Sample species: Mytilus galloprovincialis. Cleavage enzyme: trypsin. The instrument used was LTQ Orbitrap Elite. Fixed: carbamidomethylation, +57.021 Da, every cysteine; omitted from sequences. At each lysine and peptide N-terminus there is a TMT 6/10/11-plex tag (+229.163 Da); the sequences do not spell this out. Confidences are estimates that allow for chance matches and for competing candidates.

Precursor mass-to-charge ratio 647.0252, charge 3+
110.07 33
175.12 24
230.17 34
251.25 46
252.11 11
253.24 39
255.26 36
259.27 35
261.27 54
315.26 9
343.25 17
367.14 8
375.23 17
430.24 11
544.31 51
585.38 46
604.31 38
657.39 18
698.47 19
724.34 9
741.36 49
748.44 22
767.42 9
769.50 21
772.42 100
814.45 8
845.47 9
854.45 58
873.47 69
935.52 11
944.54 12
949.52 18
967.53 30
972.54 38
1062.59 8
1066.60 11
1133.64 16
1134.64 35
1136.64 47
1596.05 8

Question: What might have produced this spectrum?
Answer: GWALDTVIIHNDVTR - 99%

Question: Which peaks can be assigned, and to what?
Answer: 772.42 -> b5 | 873.47 -> b6 | 854.45 -> y7 | 544.31 -> b3 | 741.36 -> y6 | 972.54 -> b7 | 604.31 -> y5 | 230.17 -> tag ion | 110.07 -> immonium H | 967.53 -> y8 | 175.12 -> y1 | 949.52 -> y8-H2O | 657.39 -> b4 | 375.23 -> y3 | 944.54 -> a7 | 252.11 -> int(HN) | 1066.60 -> y9 | 845.47 -> a6 | 724.34 -> y6-NH3 | 367.14 -> int(HND)
Likely interfering peptide: LLEIAQVPKEHVDEFK [z=4] - 585.38 -> b3 | 698.47 -> b4 | 767.42 -> y4 | 769.50 -> b5